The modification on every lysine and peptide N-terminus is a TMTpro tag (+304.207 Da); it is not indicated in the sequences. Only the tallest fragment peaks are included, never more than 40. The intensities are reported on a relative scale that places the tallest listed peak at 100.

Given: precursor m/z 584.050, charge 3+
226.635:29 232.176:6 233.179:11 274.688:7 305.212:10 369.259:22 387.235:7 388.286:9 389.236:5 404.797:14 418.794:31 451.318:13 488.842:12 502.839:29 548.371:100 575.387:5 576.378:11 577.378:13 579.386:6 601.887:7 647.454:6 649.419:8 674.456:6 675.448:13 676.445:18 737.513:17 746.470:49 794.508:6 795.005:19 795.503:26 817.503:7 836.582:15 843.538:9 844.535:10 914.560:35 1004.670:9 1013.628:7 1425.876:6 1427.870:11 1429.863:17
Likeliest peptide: KVPAPTPK 0.99
Chemical formula: C63[13C]21H143N13[15N]6O19 | Calculated monoisotopic mass: 1749.1334 Da | Share of listed intensity explained: 57% | Bonds covered: 7 of 7 | Observed mass: 1749.128 Da | Stretches of unproven order: none
Annotated peaks:
y2 548.371
y4 746.470
y6 914.560
b2++ 418.794
b4++ 502.839
b1++ 369.259
b1 737.513
b2 836.582
y1 451.318
intact tag 305.212
b4 1004.670
y3 649.419
y7 1013.628
b6++ 601.887
y2++ 274.688
y5 817.503

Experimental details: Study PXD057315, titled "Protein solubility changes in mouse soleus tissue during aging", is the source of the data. Biological source: Mus musculus. Experimental condition: run type: fraction series; material: soleus muscle; fraction: 30. Proteins were proteolysed with trypsin. Recorded with HCD fragmentation (instrument: Orbitrap Exploris 480).